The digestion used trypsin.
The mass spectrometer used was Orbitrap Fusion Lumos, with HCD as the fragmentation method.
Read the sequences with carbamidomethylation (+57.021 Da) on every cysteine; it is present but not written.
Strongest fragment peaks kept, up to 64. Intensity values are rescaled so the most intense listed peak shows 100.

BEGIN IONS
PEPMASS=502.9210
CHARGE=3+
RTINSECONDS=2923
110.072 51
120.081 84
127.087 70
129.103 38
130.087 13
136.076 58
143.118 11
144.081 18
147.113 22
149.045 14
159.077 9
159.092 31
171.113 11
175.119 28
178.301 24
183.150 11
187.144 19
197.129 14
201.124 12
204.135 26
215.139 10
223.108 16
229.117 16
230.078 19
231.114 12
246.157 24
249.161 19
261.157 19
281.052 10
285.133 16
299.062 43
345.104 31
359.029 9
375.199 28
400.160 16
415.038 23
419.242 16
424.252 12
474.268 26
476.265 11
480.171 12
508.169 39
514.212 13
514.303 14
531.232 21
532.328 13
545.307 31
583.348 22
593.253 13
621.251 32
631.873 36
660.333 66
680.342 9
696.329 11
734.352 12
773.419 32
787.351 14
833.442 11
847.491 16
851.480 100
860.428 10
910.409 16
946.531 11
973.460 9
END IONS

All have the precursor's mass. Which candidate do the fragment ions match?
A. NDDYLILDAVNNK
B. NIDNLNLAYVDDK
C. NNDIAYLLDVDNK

A fits best. b and y ion matches: 11 for A, 1 for B and 2 for C.

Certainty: 99%
Fragment matches: y1 +K (147.113); y2 +N (261.157); y3 +N (375.199); y4 +V (474.268); y5 +A (545.307); y6 +D (660.333); y7 +L (773.419); b2 +ND (230.078); b3 +D (345.104); b4 +Y (508.169); b5 +L (621.251); y1-H2O (129.103); y1-NH3 (130.087); a4 (480.171); imm(Y) (136.076)